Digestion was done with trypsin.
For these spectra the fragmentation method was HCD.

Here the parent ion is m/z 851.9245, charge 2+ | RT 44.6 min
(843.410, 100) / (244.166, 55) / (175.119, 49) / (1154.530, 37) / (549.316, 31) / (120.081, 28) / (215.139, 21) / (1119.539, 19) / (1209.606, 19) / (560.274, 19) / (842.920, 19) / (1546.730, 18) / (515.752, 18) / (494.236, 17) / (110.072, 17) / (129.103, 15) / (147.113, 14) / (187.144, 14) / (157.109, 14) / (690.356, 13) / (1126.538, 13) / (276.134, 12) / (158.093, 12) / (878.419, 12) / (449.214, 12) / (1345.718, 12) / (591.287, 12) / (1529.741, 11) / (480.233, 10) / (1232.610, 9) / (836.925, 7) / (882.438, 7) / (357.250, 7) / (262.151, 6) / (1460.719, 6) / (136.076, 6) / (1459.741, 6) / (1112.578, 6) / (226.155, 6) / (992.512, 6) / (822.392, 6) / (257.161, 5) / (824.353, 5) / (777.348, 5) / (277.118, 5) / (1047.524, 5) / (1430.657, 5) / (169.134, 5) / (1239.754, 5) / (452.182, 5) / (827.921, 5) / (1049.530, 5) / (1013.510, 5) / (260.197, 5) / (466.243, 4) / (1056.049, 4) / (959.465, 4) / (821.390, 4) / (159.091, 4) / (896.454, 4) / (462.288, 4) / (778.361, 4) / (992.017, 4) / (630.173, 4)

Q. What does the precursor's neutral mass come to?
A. The neutral mass is 1701.834 Da, from (m/z − 1.00728) × 2.

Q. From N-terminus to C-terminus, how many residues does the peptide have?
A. The peptide is 14 residues long.

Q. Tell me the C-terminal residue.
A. Residue: arginine (R).

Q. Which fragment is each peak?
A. p-17(2+) = 843.410; y1 = 175.119; b10 = 1154.530; y4 = 549.316; imm F = 120.081; y10 = 1209.606; p-18(2+) = 842.920; y13 = 1546.730; b4 = 494.236; y1-18 = 157.109; b6 = 690.356; a10 = 1126.538; int FQ = 276.134; y1-17 = 158.093; b8 = 878.419; b5 = 591.287; y7 = 882.438; imm Y = 136.076; y2-17 = 257.161; int FE = 277.118; a4 = 466.243; b7 = 821.390

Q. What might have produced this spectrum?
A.
1. RSSYPVMGFEFQVR	0.99

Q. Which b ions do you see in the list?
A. b4, b5, b6, b7, b8 and b10.